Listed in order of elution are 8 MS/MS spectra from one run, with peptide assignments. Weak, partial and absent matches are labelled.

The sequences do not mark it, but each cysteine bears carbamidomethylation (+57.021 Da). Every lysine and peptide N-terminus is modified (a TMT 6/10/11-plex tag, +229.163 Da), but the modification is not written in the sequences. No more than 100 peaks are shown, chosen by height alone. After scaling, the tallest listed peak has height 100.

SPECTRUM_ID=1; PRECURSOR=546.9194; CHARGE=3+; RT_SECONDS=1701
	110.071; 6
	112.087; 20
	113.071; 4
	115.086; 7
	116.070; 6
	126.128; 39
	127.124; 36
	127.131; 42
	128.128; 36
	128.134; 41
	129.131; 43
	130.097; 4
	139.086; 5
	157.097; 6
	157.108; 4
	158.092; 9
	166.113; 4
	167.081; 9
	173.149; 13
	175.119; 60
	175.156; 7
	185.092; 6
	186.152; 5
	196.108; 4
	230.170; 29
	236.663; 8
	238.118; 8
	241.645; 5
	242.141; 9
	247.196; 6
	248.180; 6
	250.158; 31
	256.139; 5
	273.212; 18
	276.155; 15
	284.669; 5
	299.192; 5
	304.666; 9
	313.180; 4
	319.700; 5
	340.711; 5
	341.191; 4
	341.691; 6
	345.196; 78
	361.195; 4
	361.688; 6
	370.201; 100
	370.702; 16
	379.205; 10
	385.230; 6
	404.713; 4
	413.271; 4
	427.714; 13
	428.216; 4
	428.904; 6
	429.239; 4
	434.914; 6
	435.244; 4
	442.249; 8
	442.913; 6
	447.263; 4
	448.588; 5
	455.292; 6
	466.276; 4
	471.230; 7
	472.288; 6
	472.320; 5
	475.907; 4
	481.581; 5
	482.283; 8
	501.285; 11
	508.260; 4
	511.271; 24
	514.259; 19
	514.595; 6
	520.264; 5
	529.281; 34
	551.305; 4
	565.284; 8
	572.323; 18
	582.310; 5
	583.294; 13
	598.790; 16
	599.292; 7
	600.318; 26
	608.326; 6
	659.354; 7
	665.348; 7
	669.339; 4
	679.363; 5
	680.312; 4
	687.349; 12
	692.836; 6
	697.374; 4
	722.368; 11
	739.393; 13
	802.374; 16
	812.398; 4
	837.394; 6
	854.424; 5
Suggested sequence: DPSASNGGGS(ph)PARR picked at isotope +1
Probability correct: 45%
Alternatives: DPSAS(ph)N(deam)GGGSPARR, probability 45%
Taxon: Homo sapiens
Marked peaks, assuming the first: y8-H3PO4++ = 370.201; b1 = 345.196; y1 = 175.119; reporter = 129.131; reporter = 127.131; reporter = 128.134; reporter = 126.128; reporter = 127.124; reporter = 128.128; b3 = 529.281; y4++ = 250.158; cleaved tag = 230.170; b4 = 600.318; b3-H2O = 511.271; imm R-NH3 = 112.087; a4 = 572.323; y8-H3PO4++ iso1 = 370.702; y8-H3PO4 = 739.393; b5 = 687.349; a3 = 501.285; internal-PS-H2O = 167.081; y1-NH3 = 158.092; b2 = 442.249; y4-NH3 = 482.283; a5 = 659.354; y3-NH3 = 385.230; internal-PS = 185.092; internal-PS-CO = 157.097; y7-H3PO4++ = 341.691; y4-NH3++ = 241.645; y5-H3PO4++ = 284.669; b4-H2O = 582.310; b5-H2O = 669.339; y6-H3PO4++ = 313.180; y2++ = 166.113; y1-H2O = 157.108

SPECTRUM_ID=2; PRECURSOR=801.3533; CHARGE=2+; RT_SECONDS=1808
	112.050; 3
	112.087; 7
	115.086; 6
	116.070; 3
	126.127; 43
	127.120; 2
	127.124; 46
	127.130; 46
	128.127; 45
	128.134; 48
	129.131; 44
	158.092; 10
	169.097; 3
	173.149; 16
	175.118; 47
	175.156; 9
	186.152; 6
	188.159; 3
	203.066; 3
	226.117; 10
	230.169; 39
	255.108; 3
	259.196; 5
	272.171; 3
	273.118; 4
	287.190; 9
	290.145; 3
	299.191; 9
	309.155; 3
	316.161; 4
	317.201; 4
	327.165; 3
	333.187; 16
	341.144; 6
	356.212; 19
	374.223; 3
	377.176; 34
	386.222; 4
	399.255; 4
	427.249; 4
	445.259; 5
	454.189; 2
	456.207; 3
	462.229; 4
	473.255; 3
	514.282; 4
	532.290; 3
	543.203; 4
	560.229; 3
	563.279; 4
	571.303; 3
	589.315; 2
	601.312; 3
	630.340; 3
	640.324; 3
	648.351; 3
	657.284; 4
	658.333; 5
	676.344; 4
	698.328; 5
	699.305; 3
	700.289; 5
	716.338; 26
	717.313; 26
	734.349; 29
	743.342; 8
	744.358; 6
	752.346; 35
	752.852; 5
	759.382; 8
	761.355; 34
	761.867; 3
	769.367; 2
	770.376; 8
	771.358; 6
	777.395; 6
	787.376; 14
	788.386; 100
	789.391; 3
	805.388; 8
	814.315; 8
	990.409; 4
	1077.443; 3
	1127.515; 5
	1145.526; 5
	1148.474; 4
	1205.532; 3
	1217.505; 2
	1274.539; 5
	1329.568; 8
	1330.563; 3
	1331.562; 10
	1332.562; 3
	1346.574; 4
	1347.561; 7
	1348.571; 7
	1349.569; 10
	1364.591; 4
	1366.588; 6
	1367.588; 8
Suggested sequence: S(ph)SSQDPQTEGTR
Probability correct: 85%
Alternatives: SS(ph)SQDPQTEGTR, probability 10%
Mods: phosphorylation on S1 | Monoisotopic mass: 1600.6933 Da | Mass error: -0.8 ppm | Intensity explained: 53% | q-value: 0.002 | Taxon: Homo sapiens | Residues whose order the peaks leave open: S2-D5, P6-Q7, G10-T11
Marked peaks, assuming the first: y7 = 788.386; reporter = 128.134; y1 = 175.118; reporter = 127.130; reporter = 127.124; reporter = 128.127; reporter = 129.131; reporter = 126.127; cleaved tag = 230.169; b5-H3PO4 = 716.338; y3 = 333.187; y1-NH3 = 158.092; b5 = 814.315; y7-H2O = 770.376; imm R-NH3 = 112.087; internal-QDP = 341.144; y7-NH3 = 771.358; y4 = 462.229; y5 = 563.279; b2-H3PO4 = 386.222; y3-NH3 = 316.161; b4-H3PO4 = 601.312; internal-PQT = 327.165; internal-PQT-H2O = 309.155; b3-H3PO4 = 473.255; y7 iso1 = 789.391; a2 = 456.207; y11 = 1205.532; reporter = 127.120

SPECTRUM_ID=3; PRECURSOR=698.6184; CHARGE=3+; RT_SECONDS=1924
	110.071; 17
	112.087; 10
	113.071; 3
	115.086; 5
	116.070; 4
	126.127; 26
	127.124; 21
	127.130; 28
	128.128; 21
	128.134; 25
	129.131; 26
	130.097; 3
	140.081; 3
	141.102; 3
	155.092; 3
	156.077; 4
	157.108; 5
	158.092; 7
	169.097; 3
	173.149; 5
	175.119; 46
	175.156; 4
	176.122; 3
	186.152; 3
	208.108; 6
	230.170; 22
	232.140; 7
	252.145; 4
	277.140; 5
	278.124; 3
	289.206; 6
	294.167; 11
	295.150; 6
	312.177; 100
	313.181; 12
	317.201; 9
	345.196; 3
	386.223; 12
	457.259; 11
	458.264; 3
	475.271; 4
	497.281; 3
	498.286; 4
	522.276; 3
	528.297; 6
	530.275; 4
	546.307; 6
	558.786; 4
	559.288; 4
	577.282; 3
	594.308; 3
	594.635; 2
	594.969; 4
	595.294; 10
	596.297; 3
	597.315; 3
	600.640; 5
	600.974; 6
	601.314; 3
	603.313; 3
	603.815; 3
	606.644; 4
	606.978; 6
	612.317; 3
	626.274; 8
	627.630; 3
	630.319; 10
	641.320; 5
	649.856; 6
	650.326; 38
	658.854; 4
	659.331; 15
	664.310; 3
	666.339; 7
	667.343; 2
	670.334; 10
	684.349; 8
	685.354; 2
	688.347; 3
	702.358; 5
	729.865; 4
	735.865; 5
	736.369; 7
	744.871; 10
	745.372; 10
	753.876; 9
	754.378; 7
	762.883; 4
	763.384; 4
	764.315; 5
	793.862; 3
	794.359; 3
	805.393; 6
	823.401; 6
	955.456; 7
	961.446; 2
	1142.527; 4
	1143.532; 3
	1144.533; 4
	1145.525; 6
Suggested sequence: SS(ph)AASS(ph)PAAGRS(ph)PADHR
Probability correct: 70%
Alternatives: SSAAS(ph)S(ph)PAAGRS(ph)PADHR, probability 20%
Taxon: Homo sapiens
Marked peaks, assuming the first: y2 = 312.177; y1 = 175.119; reporter = 127.130; reporter = 126.127; reporter = 129.131; reporter = 128.134; cleaved tag = 230.170; reporter = 127.124; reporter = 128.128; imm H = 110.071; b2-H3PO4 = 386.223; y2 iso1 = 313.181; y2-H2O = 294.167; b3-H3PO4 = 457.259; y5 = 595.294; imm R-NH3 = 112.087; b1 = 317.201; b4 = 626.274; y1-NH3 = 158.092; b4-H3PO4 = 528.297; a1 = 289.206; y2-NH3 = 295.150; y1-H2O = 157.108; y11-H3PO4++ = 558.786; y11-H3PO4++ iso1 = 559.288; y5-H2O = 577.282; y6-H3PO4 = 664.310; b3-H3PO4 iso1 = 458.264; y5 iso1 = 596.297; y1 iso1 = 176.122

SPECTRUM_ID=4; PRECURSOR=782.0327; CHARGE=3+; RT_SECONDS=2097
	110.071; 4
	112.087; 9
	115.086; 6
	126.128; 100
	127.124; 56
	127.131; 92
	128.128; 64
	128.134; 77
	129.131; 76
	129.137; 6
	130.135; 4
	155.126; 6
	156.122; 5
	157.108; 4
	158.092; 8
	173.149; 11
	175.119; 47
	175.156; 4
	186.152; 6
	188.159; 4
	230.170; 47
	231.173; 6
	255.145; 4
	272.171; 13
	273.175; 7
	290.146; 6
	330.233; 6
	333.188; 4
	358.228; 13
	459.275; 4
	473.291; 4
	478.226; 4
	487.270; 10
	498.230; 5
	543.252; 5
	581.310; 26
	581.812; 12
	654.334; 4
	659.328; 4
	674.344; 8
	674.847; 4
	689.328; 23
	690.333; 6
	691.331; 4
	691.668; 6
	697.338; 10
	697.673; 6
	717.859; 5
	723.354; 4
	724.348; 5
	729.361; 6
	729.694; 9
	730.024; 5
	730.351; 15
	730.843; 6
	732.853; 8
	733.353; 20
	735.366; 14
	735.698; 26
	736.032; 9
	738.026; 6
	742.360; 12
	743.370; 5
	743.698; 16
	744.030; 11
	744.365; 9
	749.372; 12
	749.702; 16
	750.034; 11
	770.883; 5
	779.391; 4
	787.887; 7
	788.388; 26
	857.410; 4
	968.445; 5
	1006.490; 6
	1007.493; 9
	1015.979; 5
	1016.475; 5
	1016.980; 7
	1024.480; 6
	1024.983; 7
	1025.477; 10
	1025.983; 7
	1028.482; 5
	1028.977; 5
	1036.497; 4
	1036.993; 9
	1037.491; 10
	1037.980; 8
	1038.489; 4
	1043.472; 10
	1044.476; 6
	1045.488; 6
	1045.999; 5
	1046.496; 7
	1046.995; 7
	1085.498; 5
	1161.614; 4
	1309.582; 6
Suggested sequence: QESDKN(deam)GES(ph)ASPERDR
Probability correct: 85%
Alternatives: n/a
Mods: deamidation on N6 and phosphorylation on S9 | Monoisotopic mass: 2343.0746 Da | Mass error: +0.7 ppm | Intensity explained: 63% | Taxon: Homo sapiens | Residues whose order the peaks leave open: S3-D4, K5-N6, G7-E8, S9-R14
Marked peaks: reporter = 126.128; reporter = 127.131; reporter = 128.134; reporter = 129.131; reporter = 128.128; reporter = 127.124; cleaved tag = 230.170; y1 = 175.119; b6++ = 581.310; b4 = 689.328; prec-H3PO4+++ iso1 = 749.702; b1 = 358.228; b6++ iso1 = 581.812; prec-H3PO4+++ = 749.372; prec-H3PO4+++ iso2 = 750.034; b2 = 487.270; b15-H3PO4++ iso2 = 1037.491; b15-H3PO4++ iso1 = 1036.993; imm R-NH3 = 112.087; b8++ = 674.344; y1-NH3 = 158.092; b11-H3PO4++ = 787.887; b4 iso1 = 690.333; reporter = 129.137; y2 = 290.146; a1 = 330.233; cleaved tag iso1 = 231.173; y10-H3PO4++ = 543.252; internal-PERD = 498.230; b8++ iso1 = 674.847; reporter = 130.135; b15-H3PO4++ = 1036.497; b4 iso2 = 691.331; y12-H3PO4++ = 779.391; b6 = 1161.614; a2 = 459.275; y5-H2O = 654.334; y1-H2O = 157.108

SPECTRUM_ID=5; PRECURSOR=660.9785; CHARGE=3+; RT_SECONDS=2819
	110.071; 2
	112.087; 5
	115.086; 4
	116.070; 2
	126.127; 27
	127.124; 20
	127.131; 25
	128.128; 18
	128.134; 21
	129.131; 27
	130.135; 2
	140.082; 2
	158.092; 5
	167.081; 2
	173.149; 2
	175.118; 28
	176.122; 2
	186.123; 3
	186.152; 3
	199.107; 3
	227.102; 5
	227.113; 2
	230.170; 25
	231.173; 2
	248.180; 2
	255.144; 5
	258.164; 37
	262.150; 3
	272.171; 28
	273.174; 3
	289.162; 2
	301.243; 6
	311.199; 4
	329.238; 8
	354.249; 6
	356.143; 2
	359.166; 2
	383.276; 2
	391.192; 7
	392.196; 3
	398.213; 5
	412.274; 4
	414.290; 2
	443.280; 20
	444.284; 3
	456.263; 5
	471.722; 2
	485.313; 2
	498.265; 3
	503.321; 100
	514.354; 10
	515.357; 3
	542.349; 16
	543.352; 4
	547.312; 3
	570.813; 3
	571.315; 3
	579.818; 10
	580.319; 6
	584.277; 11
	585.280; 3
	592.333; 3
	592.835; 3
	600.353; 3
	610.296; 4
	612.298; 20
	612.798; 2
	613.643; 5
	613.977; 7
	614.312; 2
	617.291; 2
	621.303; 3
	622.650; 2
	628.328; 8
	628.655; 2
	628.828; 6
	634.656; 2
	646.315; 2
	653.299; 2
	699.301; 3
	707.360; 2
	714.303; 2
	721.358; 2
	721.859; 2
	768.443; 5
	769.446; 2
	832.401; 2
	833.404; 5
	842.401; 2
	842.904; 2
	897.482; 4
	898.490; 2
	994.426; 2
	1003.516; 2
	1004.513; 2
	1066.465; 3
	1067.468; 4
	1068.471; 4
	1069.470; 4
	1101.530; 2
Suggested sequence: VNVPEESRN(deam)GET(ph)SPR
Probability correct: 75%
Alternatives: n/a
Marked peaks: y1 = 175.118; y2 = 272.171; reporter = 129.131; reporter = 126.127; reporter = 127.131; cleaved tag = 230.170; reporter = 128.134; reporter = 127.124; b2 = 443.280; reporter = 128.128; b3 = 542.349; a3 = 514.354; b1 = 329.238; b9++ = 628.328; a1 = 301.243; b9++ iso1 = 628.828; y1-NH3 = 158.092; y2-NH3 = 255.144; b5 = 768.443; imm R-NH3 = 112.087; b3 iso1 = 543.352; b6 = 897.482; b2 iso1 = 444.284; a3 iso1 = 515.357; y2 iso1 = 273.174; b8++ iso1 = 571.315; b8++ = 570.813; cleaved tag iso1 = 231.173; internal-PEESRN(deam) = 714.303; reporter = 130.135; internal-PEE = 356.143; y1 iso1 = 176.122; internal-SRN(deam) = 359.166; b11++ iso1 = 721.859; b6 iso1 = 898.490; b11++ = 721.358; b5 iso1 = 769.446

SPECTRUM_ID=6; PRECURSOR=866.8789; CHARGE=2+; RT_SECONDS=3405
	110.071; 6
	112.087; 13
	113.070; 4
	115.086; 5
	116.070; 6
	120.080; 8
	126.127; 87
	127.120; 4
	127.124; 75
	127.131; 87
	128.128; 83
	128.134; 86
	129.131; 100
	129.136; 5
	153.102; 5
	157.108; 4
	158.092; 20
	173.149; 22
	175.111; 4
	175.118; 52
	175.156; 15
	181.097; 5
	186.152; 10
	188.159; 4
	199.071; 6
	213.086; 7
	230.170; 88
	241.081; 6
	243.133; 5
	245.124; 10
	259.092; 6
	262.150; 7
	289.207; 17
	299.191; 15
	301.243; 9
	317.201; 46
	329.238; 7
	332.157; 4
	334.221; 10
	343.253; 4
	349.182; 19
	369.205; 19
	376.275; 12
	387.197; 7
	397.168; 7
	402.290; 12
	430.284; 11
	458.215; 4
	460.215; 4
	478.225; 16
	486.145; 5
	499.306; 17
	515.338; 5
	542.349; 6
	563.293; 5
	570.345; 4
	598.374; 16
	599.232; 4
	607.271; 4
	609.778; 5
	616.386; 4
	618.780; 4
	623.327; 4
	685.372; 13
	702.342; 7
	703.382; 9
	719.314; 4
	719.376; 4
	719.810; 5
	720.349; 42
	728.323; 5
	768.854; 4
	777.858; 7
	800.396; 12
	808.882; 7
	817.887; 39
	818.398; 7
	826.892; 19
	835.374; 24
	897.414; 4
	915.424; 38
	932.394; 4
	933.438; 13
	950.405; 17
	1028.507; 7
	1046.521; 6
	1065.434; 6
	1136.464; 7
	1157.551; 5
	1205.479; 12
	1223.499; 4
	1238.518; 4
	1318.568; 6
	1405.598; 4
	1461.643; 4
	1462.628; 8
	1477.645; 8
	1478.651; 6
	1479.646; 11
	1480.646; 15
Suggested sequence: SIS(ph)ADDDLQESSR picked at isotope +1
Probability correct: 85%
Alternatives: n/a
Mods: phosphorylation on S3 | Monoisotopic mass: 1730.7563 Da | Intensity explained: 62% | Taxon: Homo sapiens | Residues whose order the peaks leave open: S3-Q9
Marked peaks: reporter = 129.131; cleaved tag = 230.170; reporter = 126.127; reporter = 127.131; reporter = 128.134; reporter = 128.128; reporter = 127.124; y1 = 175.118; b1 = 317.201; b7-H3PO4 = 915.424; y1-NH3 = 158.092; y3 = 349.182; b3-H3PO4 = 499.306; a1 = 289.207; y4 = 478.225; b5-H3PO4 = 685.372; imm R-NH3 = 112.087; b6-H3PO4 = 800.396; a2 = 402.290; b2 = 430.284; y2-NH3 = 245.124; y2 = 262.150; b8-H3PO4 = 1028.507; y6-NH3 = 702.342; reporter = 129.136; b4-H3PO4 = 570.345; y3-NH3 = 332.157; y1-H2O = 157.108; y8-NH3 = 932.394; reporter = 127.120; y4-H2O = 460.215

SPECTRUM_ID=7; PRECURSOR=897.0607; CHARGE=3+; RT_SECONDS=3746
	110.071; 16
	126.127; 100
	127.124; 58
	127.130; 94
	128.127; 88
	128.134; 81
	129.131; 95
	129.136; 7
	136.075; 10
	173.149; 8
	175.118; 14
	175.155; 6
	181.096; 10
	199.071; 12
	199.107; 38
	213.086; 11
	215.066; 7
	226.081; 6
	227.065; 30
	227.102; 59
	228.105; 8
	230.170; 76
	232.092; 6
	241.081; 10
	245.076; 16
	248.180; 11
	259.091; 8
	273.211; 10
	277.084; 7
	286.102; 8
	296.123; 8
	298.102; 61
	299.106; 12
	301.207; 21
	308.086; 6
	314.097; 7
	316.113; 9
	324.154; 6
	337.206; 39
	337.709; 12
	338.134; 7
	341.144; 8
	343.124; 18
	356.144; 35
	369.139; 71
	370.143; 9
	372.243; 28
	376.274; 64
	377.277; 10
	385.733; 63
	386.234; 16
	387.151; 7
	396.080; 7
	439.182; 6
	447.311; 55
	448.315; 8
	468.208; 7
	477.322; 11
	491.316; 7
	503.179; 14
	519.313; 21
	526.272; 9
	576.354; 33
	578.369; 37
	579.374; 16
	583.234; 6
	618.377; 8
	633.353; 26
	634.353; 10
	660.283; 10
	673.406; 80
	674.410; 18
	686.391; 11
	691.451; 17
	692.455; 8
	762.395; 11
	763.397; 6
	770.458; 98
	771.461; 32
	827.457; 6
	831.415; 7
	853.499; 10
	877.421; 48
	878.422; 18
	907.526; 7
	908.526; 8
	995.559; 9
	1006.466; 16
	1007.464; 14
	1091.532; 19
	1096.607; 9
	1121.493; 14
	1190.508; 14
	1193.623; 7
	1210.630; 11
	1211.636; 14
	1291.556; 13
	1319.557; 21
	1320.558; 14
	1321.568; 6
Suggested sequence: AAFNEDEDS(ph)EPEEM(ox)PPEAK
Probability correct: 99%
Alternatives: n/a
Mods: phosphorylation on S9 and oxidation on M14 | Monoisotopic mass: 2688.1556 Da | Mass error: +1.7 ppm | Intensity explained: 74% | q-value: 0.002 | Taxon: Homo sapiens | Residues whose order the peaks leave open: S9-M14
Marked peaks: reporter = 126.127; y5 = 770.458; reporter = 129.131; reporter = 127.130; reporter = 128.127; reporter = 128.134; y4 = 673.406; cleaved tag = 230.170; y1 = 376.274; y5++ = 385.733; internal-EP = 227.102; reporter = 127.124; y2 = 447.311; b6 = 877.421; y4++ = 337.206; internal-EP-CO = 199.107; internal-EPE = 356.144; y3 = 576.354; y5 iso1 = 771.461; internal-ED-H2O = 227.065; b2 = 372.243; b4 = 633.353; b3 = 519.313; b1 = 301.207; b10-H3PO4 = 1319.557; b6 iso1 = 878.422; y4 iso1 = 674.410; b7 = 1006.466; y5++ iso1 = 386.234; internal-ED = 245.076; b8 = 1121.493; b9-H3PO4 = 1190.508; b7 iso1 = 1007.464; b10-H3PO4 iso1 = 1320.558; internal-PEEM(ox) = 503.179; y4++ iso1 = 337.709; b5 = 762.395; internal-EE-H2O = 241.081; y1 iso1 = 377.277; b4 iso1 = 634.353; a1 = 273.211; y6-CH4SO = 853.499; y2 iso1 = 448.315; internal-EE = 259.091; internal-EP iso1 = 228.105; reporter = 129.136; internal-EPE-H2O = 338.134; a3 = 491.316; internal-EM(ox) = 277.084; b5 iso1 = 763.397; b10-H3PO4 iso2 = 1321.568; internal-PPE = 324.154

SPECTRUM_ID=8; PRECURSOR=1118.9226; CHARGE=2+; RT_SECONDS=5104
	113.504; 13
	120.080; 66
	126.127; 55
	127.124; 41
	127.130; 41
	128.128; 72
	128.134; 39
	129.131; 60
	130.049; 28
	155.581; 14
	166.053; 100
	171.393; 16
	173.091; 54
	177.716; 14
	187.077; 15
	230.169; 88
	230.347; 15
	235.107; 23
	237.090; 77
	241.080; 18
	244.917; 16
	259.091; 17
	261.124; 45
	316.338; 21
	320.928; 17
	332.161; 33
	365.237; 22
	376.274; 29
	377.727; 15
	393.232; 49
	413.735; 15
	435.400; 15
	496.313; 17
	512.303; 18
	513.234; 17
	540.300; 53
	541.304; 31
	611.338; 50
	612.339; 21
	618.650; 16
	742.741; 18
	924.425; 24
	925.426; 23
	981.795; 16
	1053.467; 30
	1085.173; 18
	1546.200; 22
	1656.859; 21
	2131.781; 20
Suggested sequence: YFAES(ph)DEEEDDVDFAM(ox)
Probability correct: 90%
Alternatives: n/a
Mods: phosphorylation on S5 and oxidation on M16 | Monoisotopic mass: 2235.8282 Da | Mass error: +1.1 ppm | Intensity explained: 67% | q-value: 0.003 | Taxon: Homo sapiens | Residues whose order the peaks leave open: E4-F14
Marked peaks: y1 = 166.053; cleaved tag = 230.169; y2 = 237.090; reporter = 128.128; imm F = 120.080; reporter = 129.131; reporter = 126.127; y2-CH4SO = 173.091; b2 = 540.300; b3 = 611.338; b1 = 393.232; reporter = 127.124; reporter = 127.130; reporter = 128.134; b2 iso1 = 541.304; b7-H3PO4 = 1053.467; b6-H3PO4 = 924.425; b6-H3PO4 iso1 = 925.426; a1 = 365.237; b3 iso1 = 612.339; a2 = 512.303; internal-EE-H2O = 241.080; internal-EE = 259.091

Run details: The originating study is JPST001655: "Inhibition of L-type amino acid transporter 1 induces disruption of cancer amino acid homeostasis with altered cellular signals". The specimen is from Homo sapiens. Phosphoproteomics of three human biliary tract cancer cell lines treated briefly with the LAT1 inhibitor JPH203 versus untreated controls. Cells were treated for 15 or 30 minutes to find immediate phosphorylation signaling changes. Experimental condition: material: biliary tract cancer cells; strain: KKU-100; time: 15 min; extract: Fe(III)-IMAC phosphopeptide enrichment. The protein sample was treated with trypsin for digestion. The instrument used was Q Exactive.